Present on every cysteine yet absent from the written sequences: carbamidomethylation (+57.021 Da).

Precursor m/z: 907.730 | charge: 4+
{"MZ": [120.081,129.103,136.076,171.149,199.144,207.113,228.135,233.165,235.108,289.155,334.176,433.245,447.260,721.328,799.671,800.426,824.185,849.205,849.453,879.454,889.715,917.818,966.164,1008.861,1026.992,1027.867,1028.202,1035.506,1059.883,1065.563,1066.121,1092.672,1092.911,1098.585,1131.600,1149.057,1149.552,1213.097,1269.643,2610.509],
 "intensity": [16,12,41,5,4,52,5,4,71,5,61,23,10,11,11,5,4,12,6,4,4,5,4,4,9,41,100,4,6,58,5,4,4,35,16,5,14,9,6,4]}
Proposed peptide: AYVVLGQ(deam)FLVLKKDEDLFREWLKDTCGANAK
Posterior probability: 55%
Runners-up: AYVVLGQFLVLKKDEDLFREWLKDTCGANAK selected as M+1, 25%; AYVVLGQFLVLKKDEDLFREWLKDTCGAN(deam)AK, 10%
Marked peaks for the first candidate:
F immonium 120.081
y1-H2O 129.103
Y immonium 136.076
int(VV-CO) 171.149
int(VV) 199.144
a2 207.113
b2 235.108
b3 334.176
b4 433.245
y7 721.328
y29 4+ 849.205
y29 4+ iso1 849.453
b8 879.454
y24 3+ 966.164
y17 2+ 1026.992
y26 3+ 1028.202

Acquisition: Sample organism: Homo sapiens. Recorded for this sample: strain: K562; material: nuclear fraction; extract: total protein; method: nanoLC-MS/MS Q Exactive Plus, data-dependent; fraction: unfractionated. The sample was digested using trypsin. Fragmentation type: HCD.